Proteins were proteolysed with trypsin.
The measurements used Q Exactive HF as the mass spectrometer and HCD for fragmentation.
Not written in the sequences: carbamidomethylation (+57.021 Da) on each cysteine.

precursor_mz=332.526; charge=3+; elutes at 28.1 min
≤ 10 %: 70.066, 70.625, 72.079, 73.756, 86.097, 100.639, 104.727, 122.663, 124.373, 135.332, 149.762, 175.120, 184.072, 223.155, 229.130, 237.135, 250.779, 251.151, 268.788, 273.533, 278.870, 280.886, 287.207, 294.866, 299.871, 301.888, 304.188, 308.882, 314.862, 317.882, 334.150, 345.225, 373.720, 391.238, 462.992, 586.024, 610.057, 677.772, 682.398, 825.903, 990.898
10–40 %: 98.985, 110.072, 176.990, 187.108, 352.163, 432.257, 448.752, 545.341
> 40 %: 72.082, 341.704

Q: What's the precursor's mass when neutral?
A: Multiplying (m/z − 1.00728) by 3 gives a neutral mass of 994.556 Da.

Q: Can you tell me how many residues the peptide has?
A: The peptide has 9 residues.

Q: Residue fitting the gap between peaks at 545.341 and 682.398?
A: The peaks are 137.057 apart, matching histidine (H) with residue mass 137.059.

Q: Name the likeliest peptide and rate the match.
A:
1) VDVHLSVAR (confidence 99%)

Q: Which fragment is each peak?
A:
ion	m/z
Imm-V	72.08
Imm-L/I	86.10
Imm-H	110.07
y(1)	175.12
a(2)	187.11
internal HL-CO	223.16
y(2)-NH3	229.13
internal VH	237.14
internal HL	251.15
y(6) 2+	341.70
y(3)	345.23
internal DVH	352.16
y(7) 2+	391.24
y(4)	432.26
y(8) 2+	448.75
y(5)	545.34
y(6)	682.40

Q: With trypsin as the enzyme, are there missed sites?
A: None.

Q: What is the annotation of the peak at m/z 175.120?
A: Peak m/z 175.120 -> y(1): the last residue (R), charge 1+.